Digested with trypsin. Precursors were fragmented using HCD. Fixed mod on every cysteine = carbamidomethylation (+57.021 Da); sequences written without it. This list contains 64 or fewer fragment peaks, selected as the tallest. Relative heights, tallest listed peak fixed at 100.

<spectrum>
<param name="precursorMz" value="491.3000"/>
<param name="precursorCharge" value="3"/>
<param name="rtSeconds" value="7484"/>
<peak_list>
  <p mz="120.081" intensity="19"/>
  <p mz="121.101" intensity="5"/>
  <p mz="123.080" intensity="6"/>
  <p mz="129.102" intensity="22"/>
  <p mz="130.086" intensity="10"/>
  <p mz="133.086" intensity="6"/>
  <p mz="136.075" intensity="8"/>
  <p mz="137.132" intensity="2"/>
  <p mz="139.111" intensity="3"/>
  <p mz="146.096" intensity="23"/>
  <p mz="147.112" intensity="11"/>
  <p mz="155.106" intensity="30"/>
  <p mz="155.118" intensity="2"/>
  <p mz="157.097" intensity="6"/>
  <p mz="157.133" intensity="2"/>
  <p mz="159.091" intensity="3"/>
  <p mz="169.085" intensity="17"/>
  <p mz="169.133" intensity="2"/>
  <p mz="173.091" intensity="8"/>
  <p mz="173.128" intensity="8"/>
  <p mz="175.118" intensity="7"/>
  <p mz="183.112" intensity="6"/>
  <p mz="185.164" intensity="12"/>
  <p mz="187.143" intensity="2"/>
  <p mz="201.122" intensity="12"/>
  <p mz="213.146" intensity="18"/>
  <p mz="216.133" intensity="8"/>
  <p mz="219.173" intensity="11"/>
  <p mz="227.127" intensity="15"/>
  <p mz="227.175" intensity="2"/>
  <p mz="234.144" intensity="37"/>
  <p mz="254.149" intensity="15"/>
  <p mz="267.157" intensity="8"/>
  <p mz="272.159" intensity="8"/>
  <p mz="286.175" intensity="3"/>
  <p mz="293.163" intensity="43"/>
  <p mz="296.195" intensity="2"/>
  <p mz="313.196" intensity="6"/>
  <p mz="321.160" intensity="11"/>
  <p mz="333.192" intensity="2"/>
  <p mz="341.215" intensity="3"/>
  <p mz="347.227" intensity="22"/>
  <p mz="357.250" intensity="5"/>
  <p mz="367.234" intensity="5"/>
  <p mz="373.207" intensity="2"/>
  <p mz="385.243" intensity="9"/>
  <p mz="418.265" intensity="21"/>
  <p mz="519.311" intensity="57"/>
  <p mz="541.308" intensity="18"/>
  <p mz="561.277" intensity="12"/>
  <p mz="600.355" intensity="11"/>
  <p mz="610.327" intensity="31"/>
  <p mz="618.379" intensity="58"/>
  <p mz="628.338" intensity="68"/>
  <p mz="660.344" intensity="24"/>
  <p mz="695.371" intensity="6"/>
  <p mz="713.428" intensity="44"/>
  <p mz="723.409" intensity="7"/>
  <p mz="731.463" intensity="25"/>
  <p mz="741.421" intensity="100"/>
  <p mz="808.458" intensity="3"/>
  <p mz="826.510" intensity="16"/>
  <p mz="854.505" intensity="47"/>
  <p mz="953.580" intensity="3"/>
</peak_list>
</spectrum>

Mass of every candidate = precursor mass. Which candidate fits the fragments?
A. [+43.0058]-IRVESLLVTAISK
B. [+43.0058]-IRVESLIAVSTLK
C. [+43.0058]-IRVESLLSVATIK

Answer: A ([+43.0058]-IRVESLLVTAISK).

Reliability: confident, 99%
Peak labels: y1 +K (147.112); y2 +S (234.144); y3 +I (347.227); y4 +A (418.265); y5 +T (519.311); y6 +V (618.379); y7 +L (731.463); b1 +[+43.0058]-I (157.097); b2 +R (313.196); b4 +VE (541.308); b5 +S (628.338); b6 +L (741.421); b7 +L (854.505); b8 +V (953.580); y1-NH3 (130.086); y2-H2O (216.133); y4-NH3²⁺ (201.122); b5-H2O (610.327); b6-H2O (723.409); a1 (129.102); a6 (713.428); a7 (826.510); internal TA (173.091); internal LL (227.175); internal VTA-H2O (254.149); internal VTA (272.159); internal TAI (286.175); internal TAIS (373.207); internal LVTA (385.243)